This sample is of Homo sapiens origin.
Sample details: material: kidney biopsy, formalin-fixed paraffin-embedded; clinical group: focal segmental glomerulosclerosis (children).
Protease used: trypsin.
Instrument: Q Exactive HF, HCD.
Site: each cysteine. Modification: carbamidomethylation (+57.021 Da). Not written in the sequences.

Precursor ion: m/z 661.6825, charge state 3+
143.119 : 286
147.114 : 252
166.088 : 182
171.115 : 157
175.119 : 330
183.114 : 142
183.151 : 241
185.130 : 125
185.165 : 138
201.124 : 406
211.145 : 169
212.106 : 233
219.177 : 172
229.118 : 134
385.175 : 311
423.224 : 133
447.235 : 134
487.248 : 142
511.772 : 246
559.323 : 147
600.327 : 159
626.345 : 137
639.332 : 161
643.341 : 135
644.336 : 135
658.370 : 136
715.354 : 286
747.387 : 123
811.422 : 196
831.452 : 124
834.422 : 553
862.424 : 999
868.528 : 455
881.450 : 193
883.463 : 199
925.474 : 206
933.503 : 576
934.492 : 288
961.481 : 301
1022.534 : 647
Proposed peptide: [+27.9949]-YVRPGGGFVPNFQLFEK, favoured
Precursor neutral mass: 1982.026 Da
Explained peaks:
143.119 : 286 = ?
147.114 : 252 = y1
166.088 : 182 = ?
171.115 : 157 = ?
175.119 : 330 = ?
183.114 : 142 = ?
183.151 : 241 = ?
185.130 : 125 = ?
185.165 : 138 = ?
201.124 : 406 = ?
211.145 : 169 = ?
212.106 : 233 = ?
219.177 : 172 = ?
229.118 : 134 = ?
385.175 : 311 = ?
423.224 : 133 = y3
447.235 : 134 = b3
487.248 : 142 = ?
511.772 : 246 = y8++
559.323 : 147 = ?
600.327 : 159 = ?
626.345 : 137 = ?
639.332 : 161 = ?
643.341 : 135 = ?
644.336 : 135 = ?
658.370 : 136 = ?
715.354 : 286 = b7
747.387 : 123 = int. PNFQLF
811.422 : 196 = y6
831.452 : 124 = ?
834.422 : 553 = a8
862.424 : 999 = b8
868.528 : 455 = ?
881.450 : 193 = ?
883.463 : 199 = ?
925.474 : 206 = y7
933.503 : 576 = ?
934.492 : 288 = ?
961.481 : 301 = b9
1022.534 : 647 = y8